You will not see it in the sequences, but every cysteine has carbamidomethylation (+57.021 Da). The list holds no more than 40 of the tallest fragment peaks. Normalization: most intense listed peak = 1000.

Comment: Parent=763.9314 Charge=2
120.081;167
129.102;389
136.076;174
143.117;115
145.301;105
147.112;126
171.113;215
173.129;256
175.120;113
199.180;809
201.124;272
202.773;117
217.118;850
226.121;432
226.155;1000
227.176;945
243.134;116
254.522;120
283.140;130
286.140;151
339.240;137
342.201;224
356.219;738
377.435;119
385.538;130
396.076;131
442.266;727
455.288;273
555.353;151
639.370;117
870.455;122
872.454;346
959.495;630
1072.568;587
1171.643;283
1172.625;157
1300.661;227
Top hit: LLEVLSGEMLPKPT, near certain
Modified residues: none
Elemental formula: C69H119N15O21S
Monoisotopic mass: 1525.8426 Da
Precursor error: +3.7 ppm
Cleavages seen: 8 of 13
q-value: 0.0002
Protein: Spectrin beta chain, erythrocytic (SPTB, P11277)
Protein positions: 91-104
Precursor neutral mass: 1525.848 Da
Annotation: 217.118: y2; 442.266: y4; 555.353: y5; 872.454: y8; 959.495: y9; 1072.568: y10; 1171.643: y11; 227.176: b2; 356.219: b3; 455.288: b4; 199.180: a2; 173.129: LS-28 internal; 201.124: LS internal; 226.155: PK internal; 243.134: LE internal; 339.240: LPK internal; 342.201: LEV internal

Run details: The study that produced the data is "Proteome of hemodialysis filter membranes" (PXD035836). Taxon: Homo sapiens. Proteins adsorbed to used hemodialysis filter membranes from end-stage renal disease patients were eluted with a chaotropic buffer and characterised by shotgun proteomics to define a core membrane-bound proteome. The design covers inter-patient variability (one dialyzer per patient, helixone versus standard polysulfone membranes) and intra-patient stability (four dialyzers of one patient over 10 days). Conditions of this sample: material: hemodialysis membrane eluate; clinical group: end stage renal disease; treatment: hemodialysis; extract: chaotropic buffer elution; time: day 9; method: Orbitrap Exploris 480 with FAIMS. Protein digestion was performed with trypsin. For these spectra the fragmentation method was HCD.